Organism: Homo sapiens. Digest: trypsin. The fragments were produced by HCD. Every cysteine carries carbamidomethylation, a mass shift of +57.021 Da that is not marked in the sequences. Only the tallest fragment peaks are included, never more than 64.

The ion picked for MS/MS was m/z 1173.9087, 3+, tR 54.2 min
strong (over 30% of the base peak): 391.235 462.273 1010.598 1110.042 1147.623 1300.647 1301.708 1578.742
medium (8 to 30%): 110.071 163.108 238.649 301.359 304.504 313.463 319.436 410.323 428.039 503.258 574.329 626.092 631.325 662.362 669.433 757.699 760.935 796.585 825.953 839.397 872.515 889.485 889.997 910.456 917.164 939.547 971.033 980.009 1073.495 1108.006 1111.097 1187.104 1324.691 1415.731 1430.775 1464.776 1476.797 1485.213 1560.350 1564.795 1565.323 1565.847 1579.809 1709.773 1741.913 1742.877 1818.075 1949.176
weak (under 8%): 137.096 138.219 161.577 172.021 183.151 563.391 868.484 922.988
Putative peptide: RIEVEQALAHPYLEQYYDPSDEPIAEAPFK picked at isotope +1 (possible)
Neutral mass: 3518.704 Da (M+1 peak)
Interpreted peaks:
mz,ion
110.071,Imm-H
391.235,y3
462.273,y4
662.362,y6
1110.042,b18^2+
1147.623,b10
1300.647,y12
1578.742,y14